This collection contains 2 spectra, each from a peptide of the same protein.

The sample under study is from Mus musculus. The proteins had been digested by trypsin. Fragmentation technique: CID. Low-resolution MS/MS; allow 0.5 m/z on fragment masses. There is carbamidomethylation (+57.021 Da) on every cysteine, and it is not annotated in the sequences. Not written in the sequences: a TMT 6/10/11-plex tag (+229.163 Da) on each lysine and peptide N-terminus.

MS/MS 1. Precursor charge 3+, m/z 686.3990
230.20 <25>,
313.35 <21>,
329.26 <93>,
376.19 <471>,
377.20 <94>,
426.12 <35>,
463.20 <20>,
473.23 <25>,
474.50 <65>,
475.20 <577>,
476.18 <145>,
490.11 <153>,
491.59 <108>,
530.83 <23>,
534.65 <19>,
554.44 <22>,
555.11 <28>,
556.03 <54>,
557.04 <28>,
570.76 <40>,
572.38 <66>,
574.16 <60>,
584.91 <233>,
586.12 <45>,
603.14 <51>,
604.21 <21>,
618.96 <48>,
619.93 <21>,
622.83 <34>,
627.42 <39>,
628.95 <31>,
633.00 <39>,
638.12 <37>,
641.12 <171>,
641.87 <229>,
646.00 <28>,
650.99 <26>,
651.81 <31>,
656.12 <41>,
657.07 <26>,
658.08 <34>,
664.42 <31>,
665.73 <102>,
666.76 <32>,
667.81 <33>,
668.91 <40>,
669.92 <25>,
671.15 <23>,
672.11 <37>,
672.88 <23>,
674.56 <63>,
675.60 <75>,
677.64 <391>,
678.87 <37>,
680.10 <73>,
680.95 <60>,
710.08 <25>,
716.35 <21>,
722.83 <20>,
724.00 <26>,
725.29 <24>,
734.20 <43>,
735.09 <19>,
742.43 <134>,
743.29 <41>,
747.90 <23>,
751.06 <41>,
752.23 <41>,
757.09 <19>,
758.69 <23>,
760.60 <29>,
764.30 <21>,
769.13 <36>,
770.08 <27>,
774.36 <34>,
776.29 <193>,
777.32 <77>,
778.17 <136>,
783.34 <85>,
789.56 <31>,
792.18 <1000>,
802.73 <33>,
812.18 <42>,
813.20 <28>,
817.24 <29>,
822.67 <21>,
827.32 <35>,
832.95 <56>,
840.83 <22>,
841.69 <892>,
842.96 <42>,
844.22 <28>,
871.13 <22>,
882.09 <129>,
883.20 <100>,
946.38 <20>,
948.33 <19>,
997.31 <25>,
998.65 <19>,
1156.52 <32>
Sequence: VPCILGQNGISDVVK
Reliability: high, 99%
Lower-ranked matches: none
Fragment annotation: 376.19 -> y1+, 475.20 -> y2+, 776.29 -> y5+, 946.38 -> y7+, 329.26 -> b1+, 426.12 -> b2+, 584.91 -> b9++, 641.12 -> b10++, 742.43 -> b12++, 792.18 -> b13++, 841.69 -> b14++, 490.11 -> b7-H2O++, 783.34 -> b13-H2O++ or b13-NH3++, 377.20 -> y1+ M+1, 476.18 -> y2+ M+1, 777.32 -> y5+ M+1

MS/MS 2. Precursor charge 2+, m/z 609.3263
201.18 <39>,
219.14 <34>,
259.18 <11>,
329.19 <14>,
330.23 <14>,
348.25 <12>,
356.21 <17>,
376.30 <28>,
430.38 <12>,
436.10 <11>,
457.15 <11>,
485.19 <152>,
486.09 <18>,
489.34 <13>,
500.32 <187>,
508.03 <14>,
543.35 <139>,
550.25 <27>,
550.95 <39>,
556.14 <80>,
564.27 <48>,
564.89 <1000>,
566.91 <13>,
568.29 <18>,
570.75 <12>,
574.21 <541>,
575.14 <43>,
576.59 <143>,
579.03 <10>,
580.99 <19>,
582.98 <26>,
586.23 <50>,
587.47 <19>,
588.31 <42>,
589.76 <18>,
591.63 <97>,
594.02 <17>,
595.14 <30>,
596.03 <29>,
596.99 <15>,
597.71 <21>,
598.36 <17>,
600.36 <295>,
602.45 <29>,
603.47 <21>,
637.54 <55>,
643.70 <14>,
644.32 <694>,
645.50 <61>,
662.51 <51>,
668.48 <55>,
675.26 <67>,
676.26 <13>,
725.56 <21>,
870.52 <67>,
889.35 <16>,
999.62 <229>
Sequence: VTLTPEEEA
Reliability: high, 99%
Lower-ranked matches: none
Fragment annotation: 219.14 -> y2+, 574.21 -> y5+, 675.26 -> y6+, 543.35 -> b3+, 644.32 -> b4+, 870.52 -> b6+, 999.62 -> b7+, 201.18 -> y2-H2O+, 556.14 -> y5-H2O+, 600.36 -> precursor-H2O++, 575.14 -> y5+ M+1, 645.50 -> b4+ M+1, 676.26 -> y6+ M+1

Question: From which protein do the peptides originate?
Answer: L-lactate dehydrogenase A chain (Ldha, P06151).

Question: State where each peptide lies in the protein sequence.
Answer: VPCILGQNGISDVVK (291-305), VTLTPEEEA (306-314).

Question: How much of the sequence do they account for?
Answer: Coverage: 24 of 332 residues, 7%.